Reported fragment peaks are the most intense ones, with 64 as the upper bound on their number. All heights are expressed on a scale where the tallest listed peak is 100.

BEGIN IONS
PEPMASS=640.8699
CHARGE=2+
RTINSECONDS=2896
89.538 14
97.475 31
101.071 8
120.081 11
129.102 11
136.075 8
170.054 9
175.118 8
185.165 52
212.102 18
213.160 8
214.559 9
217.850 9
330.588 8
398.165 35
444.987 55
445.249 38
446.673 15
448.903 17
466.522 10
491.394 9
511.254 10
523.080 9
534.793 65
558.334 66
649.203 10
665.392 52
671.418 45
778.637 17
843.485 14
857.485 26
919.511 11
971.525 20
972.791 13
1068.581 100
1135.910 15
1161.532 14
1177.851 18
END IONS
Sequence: VIPNE(+57.02)IIGNVR
Match probability: 90%
Could also be: -
Modified residues: carbamidomethylation on E5 | Molecular formula: C56H97N17O17 | Mass error: +0.3 ppm | Bond coverage: 7 of 10 | Residues whose order the peaks leave open: V1-I2, G8-V10
Peak assignments: 175.118 y1 | 185.165 a2 | 212.102 internal-PN | 213.160 b2 | 398.165 internal-PNE(+57.02) | 445.249 y4 | 511.254 internal-IPNE(+57.02) | 534.793 y9^2 | 558.334 y5 | 671.418 y6 | 857.485 y7 | 971.525 y8 | 1068.581 y9

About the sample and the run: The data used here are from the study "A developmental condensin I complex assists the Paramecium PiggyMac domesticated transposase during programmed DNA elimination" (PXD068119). The origin of the sample is Paramecium tetraurelia. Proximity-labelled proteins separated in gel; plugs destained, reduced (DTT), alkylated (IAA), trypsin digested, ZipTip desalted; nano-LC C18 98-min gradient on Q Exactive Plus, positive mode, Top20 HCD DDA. Protease for the digest: trypsin.